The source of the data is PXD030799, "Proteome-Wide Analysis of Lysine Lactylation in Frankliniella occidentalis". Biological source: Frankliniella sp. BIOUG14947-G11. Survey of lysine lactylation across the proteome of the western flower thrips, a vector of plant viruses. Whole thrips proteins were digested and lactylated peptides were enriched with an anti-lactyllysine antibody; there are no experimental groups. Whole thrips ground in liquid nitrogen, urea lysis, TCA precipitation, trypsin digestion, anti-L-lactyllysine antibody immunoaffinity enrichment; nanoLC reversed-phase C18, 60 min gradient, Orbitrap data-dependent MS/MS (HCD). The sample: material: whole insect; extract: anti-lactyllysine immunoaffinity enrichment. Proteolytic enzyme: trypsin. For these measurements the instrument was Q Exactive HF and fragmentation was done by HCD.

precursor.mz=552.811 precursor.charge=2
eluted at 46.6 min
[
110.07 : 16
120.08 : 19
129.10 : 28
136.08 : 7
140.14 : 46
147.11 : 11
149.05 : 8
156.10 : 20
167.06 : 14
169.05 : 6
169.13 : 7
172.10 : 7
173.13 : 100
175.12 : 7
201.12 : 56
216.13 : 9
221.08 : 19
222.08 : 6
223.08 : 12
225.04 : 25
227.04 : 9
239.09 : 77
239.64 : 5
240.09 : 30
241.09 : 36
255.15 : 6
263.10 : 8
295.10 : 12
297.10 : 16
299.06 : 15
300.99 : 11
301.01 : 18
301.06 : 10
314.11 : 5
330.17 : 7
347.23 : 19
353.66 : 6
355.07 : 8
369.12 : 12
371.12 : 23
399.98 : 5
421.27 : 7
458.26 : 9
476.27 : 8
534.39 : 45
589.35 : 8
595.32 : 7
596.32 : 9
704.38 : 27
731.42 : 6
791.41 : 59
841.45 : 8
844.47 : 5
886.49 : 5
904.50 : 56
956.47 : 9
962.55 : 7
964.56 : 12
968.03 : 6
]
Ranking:
#1 SLLSDIEK[Lactyl]K (90%)
Modifications: lactylation on K8 | Explained intensity: 37% | Cleavages seen: 7 of 8 | Observed mass: 1103.607 Da | Stretches of unproven order: S1-L2
Peak labels:
m/z 147.11: y1
m/z 347.23: y2
m/z 476.27: y3
m/z 589.35: y4
m/z 704.38: y5
m/z 791.41: y6
m/z 904.50: y7
m/z 201.12: b2
m/z 129.10: y1-H2O
m/z 458.26: y3-H2O
m/z 886.49: y7-H2O
m/z 173.13: a2